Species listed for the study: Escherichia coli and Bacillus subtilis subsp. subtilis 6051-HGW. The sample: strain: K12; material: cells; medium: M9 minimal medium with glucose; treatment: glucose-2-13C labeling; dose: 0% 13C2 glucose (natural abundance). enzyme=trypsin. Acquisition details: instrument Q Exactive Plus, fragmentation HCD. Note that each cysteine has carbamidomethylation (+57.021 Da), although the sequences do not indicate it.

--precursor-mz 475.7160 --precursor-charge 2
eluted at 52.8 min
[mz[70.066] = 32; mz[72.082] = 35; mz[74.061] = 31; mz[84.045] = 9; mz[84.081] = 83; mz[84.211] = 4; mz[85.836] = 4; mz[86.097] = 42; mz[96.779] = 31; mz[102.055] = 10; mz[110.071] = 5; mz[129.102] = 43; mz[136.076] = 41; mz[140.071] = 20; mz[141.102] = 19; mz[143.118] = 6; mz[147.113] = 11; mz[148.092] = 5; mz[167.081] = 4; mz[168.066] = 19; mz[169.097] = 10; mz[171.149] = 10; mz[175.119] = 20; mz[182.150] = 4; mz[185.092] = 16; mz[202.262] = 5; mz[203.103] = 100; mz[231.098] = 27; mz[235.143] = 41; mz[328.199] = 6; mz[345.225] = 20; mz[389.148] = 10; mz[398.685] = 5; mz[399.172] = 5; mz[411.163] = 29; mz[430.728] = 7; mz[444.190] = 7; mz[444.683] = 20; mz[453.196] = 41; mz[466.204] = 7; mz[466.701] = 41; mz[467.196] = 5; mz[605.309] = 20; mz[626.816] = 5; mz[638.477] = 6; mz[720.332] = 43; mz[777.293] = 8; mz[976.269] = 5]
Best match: TEDEMGLR (98%)
Modified residues: none
Share of listed intensity explained: 34%
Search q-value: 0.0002
Source protein: tRNA-2-methylthio-N(6)-dimethylallyladenosine synthase (miaB, P0AEI3)
Residues: 442-449
Organism: Escherichia coli
Measured neutral mass: 949.417 Da
Order not fixed by the main ion series: T1-E2, E4-M5, G6-L7
Annotation:
74.061,a1+
84.045,E-H2O immonium
86.097,L/I immonium
102.055,E immonium
175.119,y1+
203.103,a2+
231.098,b2+
328.199,y3-NH3+
345.225,y3+
605.309,y5+
720.332,y6+